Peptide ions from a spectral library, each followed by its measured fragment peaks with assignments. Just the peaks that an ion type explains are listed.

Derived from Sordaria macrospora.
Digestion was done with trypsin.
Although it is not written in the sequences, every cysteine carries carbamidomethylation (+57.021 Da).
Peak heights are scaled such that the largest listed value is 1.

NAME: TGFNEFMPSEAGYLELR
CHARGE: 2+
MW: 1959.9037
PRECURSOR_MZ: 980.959
n	Mass	Relative	assignment
1	175.1189	0.02	y1
2	244.0922	0.04	internal NE
3	288.2029	0.04	y2
4	306.1443	0.02	b3
5	373.1500	0.01	internal FNE-H2O
6	391.1610	0.06	internal FNE
7	403.1613	0.02	b4-NH3
8	417.2455	0.01	y3
9	420.1858	0.02	b4
10	530.3293	0.01	y4
11	531.2190	0.02	b5-H2O
12	532.2048	0.05	b5-NH3
13	549.2297	0.05	b5
14	567.7925	0.01	y10++
15	678.2885	0.02	b6-H2O
16	679.2730	0.03	b6-NH3
17	696.2985	0.03	b6
18	750.4130	0.03	y6
19	809.3292	0.02	b7-H2O
20	810.3152	0.01	b7-NH3
21	821.4519	0.07	y7
22	827.3397	0.02	b7
23	950.4962	0.02	y8
24	1037.5239	0.04	y9
25	1116.5663	0.02	y10-H2O
26	1117.5483	0.02	y10-NH3
27	1134.5786	1.00	y10
28	1265.6196	0.27	y11
29	1412.6897	0.19	y12
30	1541.7285	0.04	y13
31	1655.7664	0.02	y14
Posterior probability: 99%

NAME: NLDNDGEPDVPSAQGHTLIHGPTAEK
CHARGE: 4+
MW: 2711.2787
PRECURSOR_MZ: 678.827
n	Mass	Relative	assignment
1	200.1392	0.22	a2
2	213.0867	0.29	internal PD
3	228.1335	0.21	b2
4	230.0778	0.03	internal DN
5	284.1614	0.05	internal VPS
6	302.0987	0.02	internal DGE
7	312.1542	0.09	internal PDV
8	384.1852	0.03	internal PSAQ
9	545.2952	0.02	y5
10	548.6202	0.13	y16+++
11	572.2285	0.03	b5
12	652.3369	0.05	y19+++
13	730.3818	0.09	y14++
14	739.3706	0.15	y7
15	741.2695	0.06	b7-NH3
16	758.2887	0.09	b7
17	813.4304	0.13	y16-H2O++
18	852.4530	0.07	y8
19	871.9668	0.12	y17++
20	929.4838	0.13	y18++
21	965.5332	0.06	y9
22	969.0006	0.02	y19-H2O++
23	970.3695	0.07	b9
24	978.0015	0.20	y19++
25	1042.5266	0.08	y20++
26	1066.5737	0.08	y10
27	1203.6422	0.03	y11
28	1260.6554	0.08	y12
29	1546.7966	0.14	y15
30	1643.8480	1.00	y16
Posterior probability: 99%

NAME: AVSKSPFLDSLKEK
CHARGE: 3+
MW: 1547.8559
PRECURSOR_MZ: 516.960
n	Mass	Relative	assignment
1	120.0808	0.39	imm(F)
2	129.1021	0.72	y1-H2O
3	130.0861	0.07	y1-NH3
4	143.1177	1.00	a2
5	147.1129	0.08	y1
6	171.1125	0.46	b2
7	185.0915	0.05	internal SP
8	198.1238	0.07	internal SK-H2O
9	216.1336	0.39	internal SK
10	233.1643	0.28	internal FL-CO
11	240.1333	0.05	b3-H2O
12	242.1858	0.04	internal LK
13	258.1448	0.12	b3
14	261.1594	0.06	internal FL
15	276.1542	0.12	y2
16	298.1389	0.04	internal LDS-H2O
17	303.1648	0.16	internal SKS
18	316.1496	0.04	internal LDS
19	332.1594	0.05	internal SPF
20	386.2386	0.06	b4
21	404.2501	0.14	y3
22	455.2582	0.04	b5-H2O
23	458.2590	0.04	internal SLKE
24	473.2612	0.09	b9++
25	538.8016	0.04	y9++
26	560.2694	0.04	internal PFLDS
27	570.3231	0.11	b6
28	582.3184	0.06	y10++
29	604.3693	0.29	y5
30	699.3800	0.07	b7-H2O
31	701.3784	0.05	y6-H2O
32	717.3903	0.31	b7
33	719.3928	0.67	y6
34	832.4758	0.30	y7
35	979.5398	0.09	y8
36	1076.5940	0.47	y9
37	1145.6062	0.05	b11
38	1163.6345	0.32	y10
39	1360.7361	0.07	y12-H2O
40	1378.7546	0.20	y12
Posterior probability: 99%

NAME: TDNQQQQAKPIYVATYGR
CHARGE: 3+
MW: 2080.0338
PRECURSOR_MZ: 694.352
n	Mass	Relative	assignment
1	175.1194	0.02	y1
2	183.1490	0.13	internal PI-CO
3	189.0871	0.07	a2
4	200.1389	0.04	internal AK
5	211.1443	0.08	internal PI
6	217.0816	0.11	b2
7	243.1095	0.05	internal NQ
8	257.1236	0.05	internal QQ
9	313.1147	0.03	b3-H2O
10	331.1248	0.04	b3
11	371.1682	0.02	internal NQQ
12	374.2084	0.06	internal PIY
13	385.1853	0.02	internal QQQ
14	395.2032	0.04	y3
15	442.1575	0.04	b4-NH3
16	459.1833	0.07	b4
17	473.2752	0.02	internal PIYV
18	496.2527	0.15	y4
19	520.2799	0.03	y9++
20	567.2894	0.42	y5
21	570.2208	0.03	b5-NH3
22	584.3257	0.02	y10++
23	587.2417	0.03	b5
24	666.3569	0.31	y6
25	698.2751	0.02	b6-NH3
26	829.4208	0.51	y7
27	896.3906	0.02	b8-H2O
28	897.3775	0.03	b8-NH3
29	914.3925	0.06	b8
30	916.4545	0.02	b16-H2O++
31	942.5054	0.09	y8
32	1039.5581	1.00	y9
33	1167.6436	0.06	y10
34	1238.6927	0.09	y11
35	1477.7837	0.15	y13-NH3
36	1733.8970	0.10	y15-NH3
Posterior probability: 99%